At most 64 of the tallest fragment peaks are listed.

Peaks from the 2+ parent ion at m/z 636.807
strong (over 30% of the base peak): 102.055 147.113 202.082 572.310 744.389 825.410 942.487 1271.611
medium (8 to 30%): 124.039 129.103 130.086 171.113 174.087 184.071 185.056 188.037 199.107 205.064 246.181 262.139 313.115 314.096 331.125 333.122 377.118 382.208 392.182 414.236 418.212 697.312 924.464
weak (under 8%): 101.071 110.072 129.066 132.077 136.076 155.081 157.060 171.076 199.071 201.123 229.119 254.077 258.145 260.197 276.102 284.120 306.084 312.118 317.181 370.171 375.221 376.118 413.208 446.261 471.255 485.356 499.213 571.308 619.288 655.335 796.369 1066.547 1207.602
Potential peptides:
1) NSEPTPSNAEVK (99%)
Calculated monoisotopic mass: 1271.5994 Da; Matched intensity: 52%; Source protein: AFG3-like AAA ATPase 2 (afg3l2, A9JRG9); Precursor neutral mass: 1271.599 Da; Order not fixed by the main ion series: N1-S2, P4-T5, P6-N8
Ions assigned: 102.055 -> imm(E), 129.103 -> y1-H2O, 130.086 -> y1-NH3, 147.113 -> y1, 171.113 -> int. PT-CO, 174.087 -> a2, 184.071 -> b2-H2O, 185.056 -> b2-NH3, 199.107 -> int. PT, 201.123 -> int. EV-CO, 202.082 -> b2, 229.119 -> int. EV, 246.181 -> y2, 313.115 -> b3-H2O, 314.096 -> b3-NH3, 331.125 -> b3, 370.171 -> int. PSNA, 375.221 -> y3, 446.261 -> y4, 499.213 -> int. PSNAE, 744.389 -> y7, 942.487 -> y9

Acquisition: The sample derives from Danio rerio. The digest was prepared with trypsin. MS used: Q Exactive. Processing: isotope clusters collapsed and converted to charge 1; other peaks left as measured.